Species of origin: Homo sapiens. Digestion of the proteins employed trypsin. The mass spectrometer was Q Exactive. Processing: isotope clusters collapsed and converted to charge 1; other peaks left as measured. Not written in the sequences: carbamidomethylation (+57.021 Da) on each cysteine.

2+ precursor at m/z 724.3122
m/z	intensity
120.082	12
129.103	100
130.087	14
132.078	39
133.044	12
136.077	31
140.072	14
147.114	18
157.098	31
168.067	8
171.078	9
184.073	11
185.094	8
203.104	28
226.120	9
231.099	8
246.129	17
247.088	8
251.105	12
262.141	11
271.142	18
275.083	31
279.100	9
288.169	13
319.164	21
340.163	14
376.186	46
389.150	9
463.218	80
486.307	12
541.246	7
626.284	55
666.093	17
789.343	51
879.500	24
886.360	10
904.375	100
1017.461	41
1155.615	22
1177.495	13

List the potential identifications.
{"GVNCIDYYSGGDK": "near certain"}

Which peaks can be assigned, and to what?
| m/z | ion |
|---|---|
| 904.375 | y8 |
| 129.103 | a2 |
| 463.218 | y5 |
| 626.284 | y6 |
| 789.343 | y7 |
| 376.186 | y4 |
| 1017.461 | y9 |
| 275.083 | int. NC |
| 136.077 | imm Y |
| 157.098 | b2 |
| 319.164 | y3 |
| 271.142 | b3 |
| 147.114 | y1 |
| 130.087 | y1-NH3 |
| 1177.495 | y10 |
| 133.044 | imm C(cam) |
| 251.105 | int. YS |
| 262.141 | y2 |
| 886.360 | y8-H2O |
| 279.100 | int. DY |
| 389.150 | int. CID |
| 247.088 | int. NC-CO |

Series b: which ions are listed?
b2 and b3.